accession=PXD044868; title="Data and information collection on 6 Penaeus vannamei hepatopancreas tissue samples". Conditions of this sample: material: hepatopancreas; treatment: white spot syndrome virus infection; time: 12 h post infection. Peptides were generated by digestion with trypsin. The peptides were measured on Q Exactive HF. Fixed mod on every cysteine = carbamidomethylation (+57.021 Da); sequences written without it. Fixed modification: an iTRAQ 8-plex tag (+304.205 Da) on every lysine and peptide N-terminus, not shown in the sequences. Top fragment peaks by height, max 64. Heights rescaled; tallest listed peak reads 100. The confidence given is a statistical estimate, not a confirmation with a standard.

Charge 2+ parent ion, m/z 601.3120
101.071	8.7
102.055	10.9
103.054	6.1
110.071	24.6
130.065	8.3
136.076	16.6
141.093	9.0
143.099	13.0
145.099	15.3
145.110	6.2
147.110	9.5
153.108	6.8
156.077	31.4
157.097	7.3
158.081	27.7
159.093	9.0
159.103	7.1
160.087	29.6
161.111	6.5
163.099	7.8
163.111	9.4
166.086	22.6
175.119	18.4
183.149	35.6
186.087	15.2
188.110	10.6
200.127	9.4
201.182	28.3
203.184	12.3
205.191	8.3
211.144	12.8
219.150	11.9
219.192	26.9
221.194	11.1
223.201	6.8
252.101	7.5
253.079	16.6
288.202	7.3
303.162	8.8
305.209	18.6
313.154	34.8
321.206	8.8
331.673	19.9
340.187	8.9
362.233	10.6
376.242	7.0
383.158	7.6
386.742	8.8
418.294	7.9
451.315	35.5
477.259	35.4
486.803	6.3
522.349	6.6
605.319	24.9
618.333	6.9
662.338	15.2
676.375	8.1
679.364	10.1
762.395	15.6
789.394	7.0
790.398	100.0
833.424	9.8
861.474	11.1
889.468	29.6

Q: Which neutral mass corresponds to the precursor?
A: 1200.609 Da, calculated as (m/z − 1.00728) × 2.

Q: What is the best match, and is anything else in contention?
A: GDQGQVFF, probability 99%

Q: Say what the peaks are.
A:
immonium Q: 101.071
y1: 166.086
whole tag: 305.209
y2: 313.154
b1: 362.233
b2: 477.259
b3: 605.319
b4: 662.338
b5: 790.398
a6: 861.474
b6: 889.468

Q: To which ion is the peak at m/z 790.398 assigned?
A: The identity of the m/z 790.398 peak is b5: the first 5 residues (GDQGQ), charge 1+.

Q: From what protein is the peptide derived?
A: Protein singed (C7M84_000343, A0A3R7MF99), residues 473 to 480.

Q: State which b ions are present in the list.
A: b1, b2, b3, b4, b5 and b6.